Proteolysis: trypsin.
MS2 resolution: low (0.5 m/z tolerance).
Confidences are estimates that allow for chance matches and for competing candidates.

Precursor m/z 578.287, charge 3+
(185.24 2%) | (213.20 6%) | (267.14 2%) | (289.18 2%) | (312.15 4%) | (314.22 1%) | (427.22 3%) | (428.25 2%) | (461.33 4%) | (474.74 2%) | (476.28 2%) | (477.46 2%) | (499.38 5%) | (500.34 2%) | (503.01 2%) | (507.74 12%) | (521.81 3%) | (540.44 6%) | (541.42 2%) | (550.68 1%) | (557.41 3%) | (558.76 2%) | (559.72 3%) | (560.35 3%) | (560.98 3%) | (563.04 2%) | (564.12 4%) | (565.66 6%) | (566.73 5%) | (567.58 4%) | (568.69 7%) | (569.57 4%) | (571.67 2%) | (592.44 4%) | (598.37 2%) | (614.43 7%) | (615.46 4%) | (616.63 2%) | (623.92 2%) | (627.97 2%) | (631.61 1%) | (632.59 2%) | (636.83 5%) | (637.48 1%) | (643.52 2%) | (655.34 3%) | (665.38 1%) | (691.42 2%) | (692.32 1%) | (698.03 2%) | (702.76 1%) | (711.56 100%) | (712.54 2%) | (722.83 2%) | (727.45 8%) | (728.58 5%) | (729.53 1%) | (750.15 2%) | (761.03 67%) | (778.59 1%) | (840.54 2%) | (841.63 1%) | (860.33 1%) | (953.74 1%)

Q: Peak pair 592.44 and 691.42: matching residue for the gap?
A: For a gap of 98.98, the match is valine (V), with residue mass 99.07.

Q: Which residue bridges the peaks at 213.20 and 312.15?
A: A difference of 98.95 is observed; it matches valine (V), residue mass 99.07.

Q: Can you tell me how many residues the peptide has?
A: 15 residues in total.

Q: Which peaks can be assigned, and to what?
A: a2 at 185.24 | b2 at 213.20 | b3 at 312.15 | y4 at 461.33 | y13³⁺ at 507.74 | b9²⁺ at 521.81 | y5 at 592.44 | y6 at 691.42 | y12²⁺ at 711.56 | y13²⁺ at 761.03

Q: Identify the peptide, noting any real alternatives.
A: LVVPEGHYFVMGDNR
Certainty: confident
Close rivals: none

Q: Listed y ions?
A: y4, y5, y6, y12 and y13.

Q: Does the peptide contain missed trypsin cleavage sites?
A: No.